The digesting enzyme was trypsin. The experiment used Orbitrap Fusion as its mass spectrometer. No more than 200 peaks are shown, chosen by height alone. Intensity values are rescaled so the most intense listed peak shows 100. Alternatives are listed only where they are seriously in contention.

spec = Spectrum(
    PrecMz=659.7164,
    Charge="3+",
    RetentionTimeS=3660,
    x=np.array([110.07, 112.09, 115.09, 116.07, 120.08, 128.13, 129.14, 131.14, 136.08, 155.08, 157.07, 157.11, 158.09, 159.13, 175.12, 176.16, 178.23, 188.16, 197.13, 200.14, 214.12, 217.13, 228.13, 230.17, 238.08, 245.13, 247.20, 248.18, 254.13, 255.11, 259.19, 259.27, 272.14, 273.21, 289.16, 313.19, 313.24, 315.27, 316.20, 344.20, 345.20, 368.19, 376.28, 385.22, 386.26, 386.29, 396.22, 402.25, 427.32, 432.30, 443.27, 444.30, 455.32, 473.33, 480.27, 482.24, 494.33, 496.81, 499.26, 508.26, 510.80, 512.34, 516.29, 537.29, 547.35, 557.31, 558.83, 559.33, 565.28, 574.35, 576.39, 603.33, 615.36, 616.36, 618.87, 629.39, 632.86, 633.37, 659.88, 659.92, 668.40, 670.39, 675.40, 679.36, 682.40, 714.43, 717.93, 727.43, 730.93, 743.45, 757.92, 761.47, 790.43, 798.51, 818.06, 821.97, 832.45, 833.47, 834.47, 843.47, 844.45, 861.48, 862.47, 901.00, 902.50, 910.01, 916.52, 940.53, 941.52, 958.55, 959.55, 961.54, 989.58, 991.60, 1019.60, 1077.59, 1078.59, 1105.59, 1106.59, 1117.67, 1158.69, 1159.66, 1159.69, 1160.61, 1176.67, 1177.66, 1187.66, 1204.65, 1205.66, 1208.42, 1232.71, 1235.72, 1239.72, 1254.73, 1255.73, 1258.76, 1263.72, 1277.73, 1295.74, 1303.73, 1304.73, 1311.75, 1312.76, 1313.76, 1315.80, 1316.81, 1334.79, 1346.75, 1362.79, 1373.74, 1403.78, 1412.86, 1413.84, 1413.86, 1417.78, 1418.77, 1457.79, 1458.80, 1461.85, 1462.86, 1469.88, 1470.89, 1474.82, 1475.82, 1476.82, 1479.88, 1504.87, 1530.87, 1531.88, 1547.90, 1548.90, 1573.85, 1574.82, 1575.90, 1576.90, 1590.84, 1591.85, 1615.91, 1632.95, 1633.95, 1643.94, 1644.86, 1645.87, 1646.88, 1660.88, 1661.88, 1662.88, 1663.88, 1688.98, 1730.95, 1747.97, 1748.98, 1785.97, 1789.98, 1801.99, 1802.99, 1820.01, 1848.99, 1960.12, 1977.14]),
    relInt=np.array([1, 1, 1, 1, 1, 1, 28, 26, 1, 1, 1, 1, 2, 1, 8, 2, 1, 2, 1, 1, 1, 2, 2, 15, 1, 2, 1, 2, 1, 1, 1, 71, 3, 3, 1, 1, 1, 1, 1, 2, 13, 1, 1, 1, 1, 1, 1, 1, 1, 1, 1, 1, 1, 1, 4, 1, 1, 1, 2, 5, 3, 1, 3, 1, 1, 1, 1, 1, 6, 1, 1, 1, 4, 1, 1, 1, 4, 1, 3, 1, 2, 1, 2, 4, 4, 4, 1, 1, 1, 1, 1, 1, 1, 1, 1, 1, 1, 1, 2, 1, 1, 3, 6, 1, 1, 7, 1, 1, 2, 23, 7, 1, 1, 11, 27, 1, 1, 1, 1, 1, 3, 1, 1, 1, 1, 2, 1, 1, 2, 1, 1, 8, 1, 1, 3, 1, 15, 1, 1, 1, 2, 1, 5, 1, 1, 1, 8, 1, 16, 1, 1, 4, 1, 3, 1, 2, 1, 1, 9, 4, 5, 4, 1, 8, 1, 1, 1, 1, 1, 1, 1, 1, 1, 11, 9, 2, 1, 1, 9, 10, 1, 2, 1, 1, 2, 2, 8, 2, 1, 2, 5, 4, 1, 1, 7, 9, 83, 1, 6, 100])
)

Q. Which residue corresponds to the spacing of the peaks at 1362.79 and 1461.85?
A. The gap is 99.06, which matches valine (V), residue mass 99.07.

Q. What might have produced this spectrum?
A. [+229.1629]-DYGPK[+229.1629]PFVVNINR
Confidence: very high

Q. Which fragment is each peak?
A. 112.09 is Imm-R-NH3 | 120.08 is Imm-F | 128.13 is tag reporter | 129.14 is tag reporter | 131.14 is tag reporter | 136.08 is Imm-Y | 157.11 is y1-H2O | 158.09 is y1-NH3 | 175.12 is y1 | 230.17 is tag ion | 272.14 is y2-NH3 | 289.16 is y2 | 313.19 is int VVN | 344.20 is int PFV | 345.20 is b1 | 385.22 is y3-NH3 | 402.25 is y3 | 443.27 is int PFVV | 480.27 is a2 | 499.26 is y4-NH3 | 508.26 is b2 | 512.34 is int GPK[+229.1629] | 516.29 is y4 | 537.29 is a3 | 557.31 is int PFVVN | 558.83 is b6++ | 565.28 is b3 | 615.36 is y5 | 616.36 is y5 M+1 | 670.39 is int PFVVNI | 675.40 is int YGPK[+229.1629] | 714.43 is y6 | 798.51 is int PK[+229.1629]PFV | 941.52 is y8-NH3 | 958.55 is y8 | 959.55 is y8 M+1 | 991.60 is a5 | 1019.60 is b5 | 1235.72 is a7 | 1263.72 is b7 | 1315.80 is y9 | 1334.79 is a8 | 1362.79 is b8 | 1412.86 is y10 | 1413.86 is y10 M+1 | 1461.85 is b9 | 1462.86 is b9 M+1 | 1469.88 is y11 | 1470.89 is y11 M+1 | 1547.90 is a10 | 1548.90 is a10 M+1 | 1575.90 is b10 | 1576.90 is b10 M+1 | 1615.91 is y12-NH3 | 1632.95 is y12 | 1633.95 is y12 M+1 | 1688.98 is b11 | 1977.14 is p

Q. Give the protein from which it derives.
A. Uncharacterized protein YrkC (yrkC, P54430), residues 55 to 67.

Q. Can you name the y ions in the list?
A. y1, y2, y3, y4, y5, y6, y8, y9, y10, y11 and y12.